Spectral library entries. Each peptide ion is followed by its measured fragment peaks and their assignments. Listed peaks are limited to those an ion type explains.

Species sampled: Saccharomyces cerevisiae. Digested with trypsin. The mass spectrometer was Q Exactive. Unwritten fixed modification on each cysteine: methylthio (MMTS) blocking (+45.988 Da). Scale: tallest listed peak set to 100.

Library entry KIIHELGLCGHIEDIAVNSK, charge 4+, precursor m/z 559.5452
234.14 77 y2
302.68 40 b5-NH3(2+)
331.16 40 y3-NH3
348.19 100 y3
380.19 35 internal IHE
475.30 39 b4-NH3
492.33 45 b4
518.29 84 y5
621.37 34 b5
631.37 37 y6
746.40 86 y7
751.36 44 y14(2+)
802.90 31 b14(2+)
875.45 89 y8
988.54 65 y9
Probability correct: 99%

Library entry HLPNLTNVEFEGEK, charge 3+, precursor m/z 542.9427
120.08 34 immonium F
129.10 39 y1-H2O
130.09 19 y1-NH3
147.11 32 y1
223.15 37 a2
251.15 100 b2
325.19 24 internal LPN
329.69 17 b6-H2O(2+)
333.18 53 y3
444.21 17 y4-H2O
462.25 78 b4
575.33 47 b5
609.29 66 y5
720.32 19 y6-H2O
738.33 67 y6
790.42 28 b7
837.39 29 y7
951.44 35 y8
Probability correct: 99%

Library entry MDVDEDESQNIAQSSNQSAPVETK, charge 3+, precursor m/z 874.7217
200.10 13 internal AQ
219.08 5 a2
228.13 4 internal NI
243.11 5 internal QN
245.08 4 internal DE
247.07 27 b2
248.16 23 y2
326.17 6 internal PVE
346.14 5 b3
359.19 18 y3-H2O
377.20 15 y3
459.17 9 internal DVDE
461.17 5 b4
555.31 4 y5-H2O
573.32 100 y5
590.21 10 b5
644.36 22 y6
705.24 5 b6
731.39 35 y7
834.28 11 b7
842.42 9 y8-NH3
859.45 12 y8
973.49 15 y9
1043.51 5 y10-NH3
1049.38 12 b9
1060.53 13 y10
1146.40 4 b10-NH3
1147.57 31 y11
1163.41 21 b10
1258.58 5 y12-NH3
1275.61 13 y12
1329.62 5 y13-NH3
1346.65 22 y13
Probability correct: 99%